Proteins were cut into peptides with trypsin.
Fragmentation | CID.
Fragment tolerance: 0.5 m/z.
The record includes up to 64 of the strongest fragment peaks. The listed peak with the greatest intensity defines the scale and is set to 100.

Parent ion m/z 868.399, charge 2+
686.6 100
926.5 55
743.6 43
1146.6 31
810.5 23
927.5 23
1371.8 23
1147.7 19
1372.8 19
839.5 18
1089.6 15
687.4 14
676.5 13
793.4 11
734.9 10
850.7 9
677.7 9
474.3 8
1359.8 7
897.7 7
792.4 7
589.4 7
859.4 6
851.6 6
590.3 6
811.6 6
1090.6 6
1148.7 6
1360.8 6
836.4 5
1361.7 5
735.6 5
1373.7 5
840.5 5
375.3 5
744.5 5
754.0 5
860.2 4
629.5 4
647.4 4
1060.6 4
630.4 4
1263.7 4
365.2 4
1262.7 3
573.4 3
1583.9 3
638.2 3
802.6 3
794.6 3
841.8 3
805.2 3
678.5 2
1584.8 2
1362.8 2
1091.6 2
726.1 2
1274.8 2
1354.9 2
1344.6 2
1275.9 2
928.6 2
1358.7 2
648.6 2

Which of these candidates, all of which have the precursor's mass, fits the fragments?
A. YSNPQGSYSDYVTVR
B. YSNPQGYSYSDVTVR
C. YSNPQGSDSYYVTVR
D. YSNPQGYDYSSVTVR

Final answer: B, YSNPQGYSYSDVTVR. Matched fragment ions of the b and y series: 17 for A, 22 for B, 15 for C and 19 for D.

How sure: 99%
Peak identities: y12^2 at 686.6 | y8 at 926.5 | y13^2 at 743.6 | y10 at 1146.6 | b7 at 810.5 | y8 M+1 at 927.5 | y12 at 1371.8 | y10 M+1 at 1147.7 | y12 M+1 at 1372.8 | y7 at 839.5 | y9 at 1089.6 | y6 at 676.5 | b7-NH3 at 793.4 | y4 at 474.3 | b7-H2O at 792.4 | y5 at 589.4 | b5 at 590.3 | b7 M+1 at 811.6 | y9 M+1 at 1090.6 | b12 at 1361.7 | y7 M+1 at 840.5 | y3 at 375.3 | b6 at 647.4 | b9 at 1060.6 | b3 at 365.2 | b11 at 1262.7 | b5-NH3 at 573.4 | b7-NH3 M+1 at 794.6 | b12 M+1 at 1362.8 | y11 at 1274.8 | b12-NH3 at 1344.6 | y11 M+1 at 1275.9 | b6 M+1 at 648.6